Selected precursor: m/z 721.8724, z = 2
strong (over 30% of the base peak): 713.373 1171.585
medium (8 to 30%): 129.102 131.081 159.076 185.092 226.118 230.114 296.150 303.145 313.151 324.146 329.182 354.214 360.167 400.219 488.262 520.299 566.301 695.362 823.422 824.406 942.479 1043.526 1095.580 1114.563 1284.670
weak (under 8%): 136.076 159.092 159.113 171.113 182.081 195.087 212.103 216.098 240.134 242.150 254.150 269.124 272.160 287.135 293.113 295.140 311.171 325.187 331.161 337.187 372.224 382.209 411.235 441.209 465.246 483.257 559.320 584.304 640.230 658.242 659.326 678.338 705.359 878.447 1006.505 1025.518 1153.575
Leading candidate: SALGATTQPQKGHF
Confidence: 0.99
Chemical formula: C63H99N19O20; Explained intensity: 68%; Bond coverage: 9 of 13; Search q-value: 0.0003; Order taken from the database: S1-A2, T7-Q8, P9-Q10, H13-F14
Interpreted peaks: 131.081 = a2; 159.076 = b2; 171.113 = internal LG; 195.087 = internal GH; 212.103 = internal TQ-H2O; 226.118 = internal QP; 230.114 = internal TQ; 242.150 = internal ALG; 254.150 = b3-H2O; 272.160 = b3; 303.145 = y2; 311.171 = b4-H2O; 313.151 = internal TTQ-H2O; 329.182 = b4; 331.161 = internal TTQ; 354.214 = internal PQK; 360.167 = y3; 372.224 = a5; 382.209 = b5-H2O; 400.219 = b5; 411.235 = internal PQKG; 483.257 = b6-H2O; 488.262 = y4; 584.304 = b7-H2O; 713.373 = y6; 824.406 = y7-NH3; 942.479 = y8; 1025.518 = y9-H2O; 1043.526 = y9; 1114.563 = y10; 1153.575 = y11-H2O; 1171.585 = y11; 1284.670 = y12

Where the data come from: Taxon: Caenorhabditis elegans. Recorded for this sample: strain: syp-4::ha(ie29); gfp::cosa-1(meIs8); genotype: HA-tagged SYP-4, GFP-tagged COSA-1; material: meiotic nuclei from germline; time: young adult (48 hours after L1); medium: peptone-enriched nematode growth medium with E. coli OP50; treatment: bait: anti-HA antibody (SYP-4::HA); extract: anti-HA immunoprecipitation, in-gel digestion. Proteolysis was carried out with chymotrypsin.